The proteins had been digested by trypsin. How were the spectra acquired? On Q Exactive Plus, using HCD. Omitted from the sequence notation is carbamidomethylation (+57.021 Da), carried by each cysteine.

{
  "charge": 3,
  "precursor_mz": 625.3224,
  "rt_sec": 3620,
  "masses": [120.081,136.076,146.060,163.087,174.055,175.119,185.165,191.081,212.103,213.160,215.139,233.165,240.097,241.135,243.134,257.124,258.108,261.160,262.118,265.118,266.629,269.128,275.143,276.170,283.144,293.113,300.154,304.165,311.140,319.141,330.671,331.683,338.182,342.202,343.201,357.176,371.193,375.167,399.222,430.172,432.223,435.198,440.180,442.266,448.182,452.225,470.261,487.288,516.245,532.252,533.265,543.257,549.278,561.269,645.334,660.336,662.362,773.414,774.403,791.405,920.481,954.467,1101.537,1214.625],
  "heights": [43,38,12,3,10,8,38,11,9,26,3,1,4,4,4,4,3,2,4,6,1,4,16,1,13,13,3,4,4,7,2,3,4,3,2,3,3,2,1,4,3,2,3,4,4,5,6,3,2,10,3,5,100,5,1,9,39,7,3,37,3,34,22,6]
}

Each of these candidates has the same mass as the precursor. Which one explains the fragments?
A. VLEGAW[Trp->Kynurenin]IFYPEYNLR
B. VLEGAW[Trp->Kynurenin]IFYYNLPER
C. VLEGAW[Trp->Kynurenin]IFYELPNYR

C, namely VLEGAW[Trp->Kynurenin]IFYELPNYR.

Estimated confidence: 90%
Interpreted peaks: imm F at 120.081; imm Y at 136.076; y1 at 175.119; a2 at 185.165; int(PN) at 212.103; b2 at 213.160; int(LE-CO) at 215.139; int(IF-CO) at 233.165; int(EGA-H2O) at 240.097; int(LE) at 243.134; int(EGA) at 258.108; int(IF) at 261.160; int(AW[Trp->Kynurenin]) at 262.118; int(YE-CO) at 265.118; y4-NH3++ at 266.629; y4++ at 275.143; int(W[Trp->Kynurenin]I-CO) at 276.170; int(FY-CO) at 283.144; int(YE) at 293.113; int(LEG) at 300.154; int(W[Trp->Kynurenin]I) at 304.165; int(FY) at 311.140; int(GAW[Trp->Kynurenin]) at 319.141; y5++ at 331.683; y2 at 338.182; b3 at 342.202; int(LEGA) at 371.193; int(PNY) at 375.167; b4 at 399.222; int(GAW[Trp->Kynurenin]I) at 432.223; y3-NH3 at 435.198; int(FYE) at 440.180; a5 at 442.266; int(EGAW[Trp->Kynurenin]) at 448.182; y3 at 452.225; b5 at 470.261; y4-NH3 at 532.252; y4 at 549.278; y5-NH3 at 645.334; b6 at 660.336; y5 at 662.362; b7 at 773.414; y6 at 791.405; b8 at 920.481; y7 at 954.467; y8 at 1101.537; y9 at 1214.625